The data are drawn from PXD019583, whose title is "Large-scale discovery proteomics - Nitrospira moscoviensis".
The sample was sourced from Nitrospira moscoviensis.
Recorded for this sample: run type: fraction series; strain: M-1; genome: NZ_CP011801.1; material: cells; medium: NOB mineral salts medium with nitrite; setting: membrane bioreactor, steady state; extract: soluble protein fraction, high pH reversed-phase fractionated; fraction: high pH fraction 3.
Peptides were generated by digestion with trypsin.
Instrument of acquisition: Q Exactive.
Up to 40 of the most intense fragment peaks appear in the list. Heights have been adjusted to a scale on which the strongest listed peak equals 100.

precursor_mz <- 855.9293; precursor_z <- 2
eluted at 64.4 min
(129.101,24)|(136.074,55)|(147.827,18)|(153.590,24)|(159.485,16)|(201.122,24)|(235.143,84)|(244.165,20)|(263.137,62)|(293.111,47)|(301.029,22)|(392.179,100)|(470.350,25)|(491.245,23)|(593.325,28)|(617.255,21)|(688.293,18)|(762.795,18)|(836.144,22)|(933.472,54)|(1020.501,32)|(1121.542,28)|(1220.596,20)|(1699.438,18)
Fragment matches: [(593.325, "y5"), (933.472, "y8 +PQD"), (1020.501, "y9 +S"), (1121.542, "y10 +T"), (1220.596, "y11 +V"), (263.137, "b2 +VY"), (392.179, "b3 +E"), (491.245, "b4 +V"), (129.101, "y1-H2O"), (235.143, "a2"), (201.122, "VT internal"), (293.111, "YE internal"), (617.255, "PQDFE internal"), (688.293, "PQDFEA internal"), (136.074, "imm Y")]
Sequence: VYEVVTSPQDFEAVK, 99%
Calculated mass: 1709.8512 Da | Share of listed intensity explained: 77% | Bonds covered: 7 of 14 | From protein: Probable transcriptional regulatory protein NITMOv2_0348 (NITMOv2_0348, A0A0K2G732) | Position in protein: 169-183 | Taxon: Nitrospira moscoviensis